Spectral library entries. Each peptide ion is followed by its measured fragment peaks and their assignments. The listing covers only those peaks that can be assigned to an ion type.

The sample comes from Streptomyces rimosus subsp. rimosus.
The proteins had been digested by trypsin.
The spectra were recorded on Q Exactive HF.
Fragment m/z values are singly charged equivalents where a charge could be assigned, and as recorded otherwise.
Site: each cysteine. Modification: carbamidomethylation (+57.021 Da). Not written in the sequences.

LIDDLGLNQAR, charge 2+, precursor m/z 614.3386
86.097: 999 "Imm-L/I"
101.072: 30 "Imm-Q"
171.113: 33 "int. LG"
175.120: 154 "y1"
199.181: 588 "a2"
200.140: 37 "int. LN-CO"
201.124: 43 "int. ID-CO"
227.176: 165 "b2"
228.135: 66 "int. LN"
229.118: 43 "int. ID"
246.157: 32 "y2"
342.204: 43 "b3"
344.146: 92 "int. IDD"
399.227: 23 "int. DLGL"
457.230: 84 "b4"
471.235: 22 "y4-NH3"
488.260: 91 "y4"
601.342: 68 "y5"
658.365: 398 "y6"
771.454: 217 "y7"
886.484: 141 "y8"
983.488: 22 "y9-H2O"
984.482: 40 "y9-NH3"
1001.504: 624 "y9"
1114.586: 51 "y10"
Certainty: 99%

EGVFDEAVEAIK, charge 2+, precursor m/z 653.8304
102.056: 112 "a1"
120.081: 999 "Imm-F"
129.103: 169 "y1-H2O"
130.087: 120 "y1-NH3"
143.118: 243 "int. AV-CO"
147.113: 250 "y1"
159.077: 57 "a2"
169.061: 170 "b2-H2O"
171.113: 90 "int. AV"
187.072: 612 "b2"
201.087: 50 "int. EA"
235.108: 431 "int. FD-CO"
245.077: 51 "int. DE"
258.145: 88 "a3"
260.197: 92 "y2"
263.103: 181 "int. FD"
268.129: 126 "b3-H2O"
286.140: 185 "b3"
300.156: 115 "int. EAV"
316.114: 93 "int. DEA"
331.235: 170 "y3"
371.192: 93 "int. AVEA"
392.145: 62 "int. FDE"
460.277: 212 "y4"
463.183: 74 "int. FDEA"
530.224: 59 "b5-H2O"
559.349: 117 "y5"
630.385: 247 "y6"
741.417: 58 "y7-H2O"
759.425: 304 "y7"
874.452: 537 "y8"
1021.520: 543 "y9"
Certainty: 99%

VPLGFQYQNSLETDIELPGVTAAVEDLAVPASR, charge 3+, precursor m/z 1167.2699
243.134: 39 "int. LE"
254.150: 62 "int. PGV"
346.125: 29 "int. ETD"
355.199: 41 "int. PGVT"
413.213: 45 "y4-NH3"
426.237: 32 "int. PGVTA"
430.242: 742 "y4"
459.209: 47 "int. LETD"
497.274: 89 "int. PGVTAA"
529.312: 167 "y5"
543.294: 27 "int. PLGFQ"
600.349: 87 "y6"
642.365: 52 "b6"
706.358: 37 "int. PLGFQY"
713.434: 118 "y7"
805.427: 49 "b7"
828.461: 79 "y8"
933.486: 106 "b8"
957.503: 152 "y9"
1047.529: 102 "b9"
1056.572: 148 "y10"
1116.550: 141 "b10-H2O"
1127.609: 192 "y11"
1134.561: 113 "b10"
1198.648: 130 "y12"
1229.630: 128 "b11-H2O"
1247.646: 189 "b11"
1299.693: 265 "y13"
1359.664: 56 "b12-NH3"
1376.687: 254 "b12"
1398.754: 39 "y14"
1455.784: 81 "y15"
1459.720: 79 "b13-H2O"
1477.728: 36 "b13"
1534.814: 27 "y16-H2O"
1552.836: 999 "y16"
1574.746: 129 "b14-H2O"
1592.763: 252 "b14"
1665.921: 55 "y17"
1705.848: 107 "b15"
1794.959: 59 "y18"
1816.876: 62 "b16-H2O"
1834.891: 159 "b16"
1930.956: 30 "b17-NH3"
1947.984: 99 "b17"
Certainty: 90%
Alternatives: PVLGFQYQNSLETDIELPGVTAAVEDLAVPASR (confidence 10%)

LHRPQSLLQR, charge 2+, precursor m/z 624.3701
110.072: 19 "Imm-H"
112.088: 13 "Imm-R-NH3"
175.120: 59 "y1"
251.151: 42 "b2"
390.225: 11 "b3-NH3"
407.253: 30 "b3"
832.483: 11 "b7"
841.492: 96 "y7"
945.567: 26 "b8"
980.566: 29 "y8-NH3"
997.596: 14 "y8"
1045.631: 11 "a9"
1073.631: 21 "b9"
1117.632: 17 "y9-NH3"
1247.742: 999 "precursor"
Certainty: 99%

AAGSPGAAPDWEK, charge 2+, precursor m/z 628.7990
115.087: 275 "a2"
129.103: 146 "y1-H2O"
143.082: 545 "b2"
147.113: 164 "y1"
198.088: 67 "int. AGS-H2O"
200.103: 312 "b3"
216.098: 999 "int. AGS"
226.119: 157 "int. PGA"
242.114: 235 "int. GSP"
259.140: 132 "a4"
269.124: 111 "b4-H2O"
287.135: 415 "b4"
297.156: 196 "int. PGAA"
462.234: 216 "y3"
485.736: 496 "y9++"
509.238: 93 "int. PGAAPD"
528.210: 106 "int. PDWE"
674.316: 666 "y5"
745.354: 250 "y6"
816.390: 154 "y7"
873.411: 329 "y8"
970.465: 510 "y9"
Certainty: 99%

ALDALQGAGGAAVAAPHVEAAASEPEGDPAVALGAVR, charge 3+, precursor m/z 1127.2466
235.119: 41 "int. PH"
300.155: 349 "b3"
313.187: 45 "int. ALQ"
343.197: 61 "a4"
371.193: 415 "b4"
399.151: 42 "int. PEGD"
402.246: 59 "y4"
428.215: 45 "int. DALQ"
456.282: 98 "a5"
484.279: 137 "b5"
586.368: 92 "y6"
605.304: 73 "int. PHVEAA"
612.336: 77 "b6"
669.358: 55 "b7"
740.392: 52 "b8"
853.527: 957 "y9"
996.511: 37 "b12"
1025.574: 122 "y11"
1251.669: 999 "y13"
1380.715: 59 "y14"
1467.743: 289 "y15"
1538.782: 228 "y16"
1609.815: 167 "y17"
1680.855: 163 "y18"
1809.901: 240 "y19"
1908.977: 39 "y20"
2046.025: 80 "y21"
2143.079: 635 "y22"
2214.117: 175 "y23"
2285.152: 102 "y24"
2384.222: 90 "y25"
2455.260: 101 "y26"
2640.341: 413 "y29"
2711.375: 165 "y30"
2768.396: 635 "y31"
2879.429: 357 "y32-NH3"
2896.456: 162 "y32"
3009.542: 87 "y33"
Certainty: 99%